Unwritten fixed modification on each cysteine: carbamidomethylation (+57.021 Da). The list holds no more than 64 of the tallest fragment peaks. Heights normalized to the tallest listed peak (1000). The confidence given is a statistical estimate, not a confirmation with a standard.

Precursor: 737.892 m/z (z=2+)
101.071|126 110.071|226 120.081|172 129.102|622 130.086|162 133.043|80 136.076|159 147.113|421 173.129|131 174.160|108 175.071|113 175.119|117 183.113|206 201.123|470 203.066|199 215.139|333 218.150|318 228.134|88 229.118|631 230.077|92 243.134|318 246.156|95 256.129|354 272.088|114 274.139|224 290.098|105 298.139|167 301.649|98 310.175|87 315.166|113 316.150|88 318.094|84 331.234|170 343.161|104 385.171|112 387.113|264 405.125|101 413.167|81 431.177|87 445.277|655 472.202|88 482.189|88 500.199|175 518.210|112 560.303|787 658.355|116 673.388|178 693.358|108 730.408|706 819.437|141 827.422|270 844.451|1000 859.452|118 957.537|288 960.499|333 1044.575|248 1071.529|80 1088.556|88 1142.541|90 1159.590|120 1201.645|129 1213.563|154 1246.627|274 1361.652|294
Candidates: {"SSVLQTADVEANLK": "99%"}
Monoisotopic mass: 1473.7675 Da; Cleavages seen: 8 of 13
Fragment assignments: 101.071 is Q immonium; 129.102 is y1-H2O; 130.086 is y1-NH3; 147.113 is y1; 175.071 is b2; 256.129 is b3-H2O; 274.139 is b3; 445.277 is y4; 673.388 is y6; 859.452 is y8; 960.499 is y9; 1071.529 is y10-NH3; 1088.556 is y10; 1201.645 is y11

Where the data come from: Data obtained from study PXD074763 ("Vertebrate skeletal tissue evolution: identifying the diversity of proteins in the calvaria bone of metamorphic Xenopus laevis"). Source species: Xenopus laevis. The sample: material: calvaria bone (frontoparietal); time: stage NF60 (metamorphic tadpole). Proteolytic enzyme: trypsin. Acquisition instrument: Q Exactive HF-X. Where isotope peaks gave a fragment's charge, it was converted to its singly charged m/z.